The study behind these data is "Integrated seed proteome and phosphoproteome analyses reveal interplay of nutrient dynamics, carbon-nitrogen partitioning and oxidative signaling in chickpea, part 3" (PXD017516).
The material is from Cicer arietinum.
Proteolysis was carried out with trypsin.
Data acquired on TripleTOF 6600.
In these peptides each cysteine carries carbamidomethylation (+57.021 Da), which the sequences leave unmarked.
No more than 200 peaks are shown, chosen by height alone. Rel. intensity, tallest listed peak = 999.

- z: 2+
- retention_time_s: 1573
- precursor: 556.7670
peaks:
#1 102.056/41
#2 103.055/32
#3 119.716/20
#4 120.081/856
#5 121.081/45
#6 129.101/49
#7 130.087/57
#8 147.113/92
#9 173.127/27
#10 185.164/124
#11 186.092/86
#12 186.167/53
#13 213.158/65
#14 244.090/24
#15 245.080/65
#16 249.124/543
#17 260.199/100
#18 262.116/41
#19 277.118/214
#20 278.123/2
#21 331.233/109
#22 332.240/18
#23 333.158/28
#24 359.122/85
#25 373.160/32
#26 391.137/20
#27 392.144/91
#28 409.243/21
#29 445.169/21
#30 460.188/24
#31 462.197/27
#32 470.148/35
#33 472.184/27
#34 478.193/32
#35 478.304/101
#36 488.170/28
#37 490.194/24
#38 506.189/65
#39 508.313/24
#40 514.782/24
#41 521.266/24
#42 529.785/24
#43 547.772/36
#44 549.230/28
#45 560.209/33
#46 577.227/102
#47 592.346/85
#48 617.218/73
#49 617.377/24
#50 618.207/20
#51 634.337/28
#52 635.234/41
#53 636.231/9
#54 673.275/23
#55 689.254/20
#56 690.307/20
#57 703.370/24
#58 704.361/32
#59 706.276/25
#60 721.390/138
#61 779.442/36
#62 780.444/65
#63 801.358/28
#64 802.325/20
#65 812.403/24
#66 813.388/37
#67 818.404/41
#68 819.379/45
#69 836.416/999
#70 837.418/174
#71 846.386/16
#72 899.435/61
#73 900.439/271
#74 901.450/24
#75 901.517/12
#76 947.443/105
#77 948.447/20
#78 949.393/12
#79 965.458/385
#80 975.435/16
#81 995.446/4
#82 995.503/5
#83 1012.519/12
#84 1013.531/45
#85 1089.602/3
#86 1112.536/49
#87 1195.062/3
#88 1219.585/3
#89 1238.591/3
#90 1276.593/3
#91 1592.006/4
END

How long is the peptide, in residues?
Residue count: 9.

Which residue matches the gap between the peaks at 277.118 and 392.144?
Here the gap is 115.026, a match for aspartate (D) with its residue mass of 115.027.

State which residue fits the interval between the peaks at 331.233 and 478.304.
The match is phenylalanine (F): gap 147.071, residue mass 147.068.

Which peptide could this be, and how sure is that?
FEDENFALK 0.99

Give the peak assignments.
- 102.056: immonium E
- 120.081: immonium F
- 129.101: y1-H2O
- 130.087: y1-NH3
- 147.113: y1
- 249.124: a2
- 260.199: y2
- 277.118: b2
- 278.123: b2 M+1
- 331.233: y3
- 332.240: y3 M+1
- 333.158: internal-NFA
- 359.122: internal-DEN
- 392.144: b3
- 462.197: internal-ENFA
- 478.304: y4
- 506.189: internal-DENF
- 592.346: y5
- 617.218: b5-H2O
- 618.207: b5-NH3
- 635.234: b5
- 703.370: y6-H2O
- 704.361: y6-NH3
- 721.390: y6
- 818.404: y7-H2O
- 819.379: y7-NH3
- 836.416: y7
- 837.418: y7 M+1
- 947.443: y8-H2O
- 948.447: y8-H2O M+1
- 949.393: b8-NH3
- 965.458: y8

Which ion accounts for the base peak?
Peak at m/z 836.416, assigned y7: the last 7 residues (DENFALK), charge 1+.

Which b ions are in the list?
b2, b3 and b5.

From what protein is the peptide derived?
Peptidyl-prolyl cis-trans isomerase (LOC101512629, A0A1S2XX49), residues 166 to 174.